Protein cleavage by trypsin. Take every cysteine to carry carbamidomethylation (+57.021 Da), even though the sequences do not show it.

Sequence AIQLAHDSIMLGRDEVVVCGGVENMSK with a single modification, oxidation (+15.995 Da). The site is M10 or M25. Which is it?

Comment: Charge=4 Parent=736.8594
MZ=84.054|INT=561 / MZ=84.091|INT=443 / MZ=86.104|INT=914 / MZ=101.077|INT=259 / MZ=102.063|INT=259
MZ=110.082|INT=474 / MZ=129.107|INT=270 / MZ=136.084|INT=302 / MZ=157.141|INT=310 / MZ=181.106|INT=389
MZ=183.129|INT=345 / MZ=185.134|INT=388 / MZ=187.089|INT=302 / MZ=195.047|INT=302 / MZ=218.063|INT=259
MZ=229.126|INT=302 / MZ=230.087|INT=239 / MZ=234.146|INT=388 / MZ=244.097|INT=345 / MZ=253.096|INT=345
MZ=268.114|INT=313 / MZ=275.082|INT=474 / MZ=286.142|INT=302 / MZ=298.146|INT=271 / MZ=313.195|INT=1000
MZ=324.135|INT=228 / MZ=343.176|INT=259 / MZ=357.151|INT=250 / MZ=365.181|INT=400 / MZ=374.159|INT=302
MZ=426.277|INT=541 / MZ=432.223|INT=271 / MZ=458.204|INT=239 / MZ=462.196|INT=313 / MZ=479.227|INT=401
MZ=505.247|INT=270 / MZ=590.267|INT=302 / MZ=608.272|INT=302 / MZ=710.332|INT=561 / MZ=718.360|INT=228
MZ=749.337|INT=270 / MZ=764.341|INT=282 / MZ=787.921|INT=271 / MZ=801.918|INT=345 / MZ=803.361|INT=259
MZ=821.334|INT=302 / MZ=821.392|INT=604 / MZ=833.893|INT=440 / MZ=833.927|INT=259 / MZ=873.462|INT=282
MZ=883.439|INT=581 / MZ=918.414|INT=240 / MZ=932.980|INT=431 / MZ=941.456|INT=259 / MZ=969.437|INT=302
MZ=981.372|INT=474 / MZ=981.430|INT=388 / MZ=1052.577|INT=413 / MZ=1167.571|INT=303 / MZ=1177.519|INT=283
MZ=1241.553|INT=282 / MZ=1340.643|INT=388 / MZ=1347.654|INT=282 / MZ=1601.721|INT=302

y4+ at 479.227, y8+ at 821.392 and b16++ at 883.439 can be matched with the modification on M10, but not with it on M25. AIQLAHDSIM(+15.99)LGRDEVVVCGGVENMSK, with M10 as the site.

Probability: 0.99
Peak annotations:
m/z 234.146: y2+
m/z 365.181: y3+
m/z 479.227: y4+
m/z 608.272: y5+
m/z 764.341: y7+
m/z 821.392: y8+
m/z 981.430: y9+
m/z 590.267: y11++
m/z 185.134: b2+
m/z 313.195: b3+
m/z 426.277: b4+
m/z 833.927: b15++
m/z 883.439: b16++
m/z 932.980: b17++
m/z 462.196: y4-NH3+
m/z 374.159: y7-NH3++
m/z 803.361: y8-H2O+
m/z 1347.654: b25-NH3++
m/z 275.082: internal-CGG
m/z 286.142: internal-GVE
m/z 324.135: internal-AHD
m/z 458.204: internal-GRDE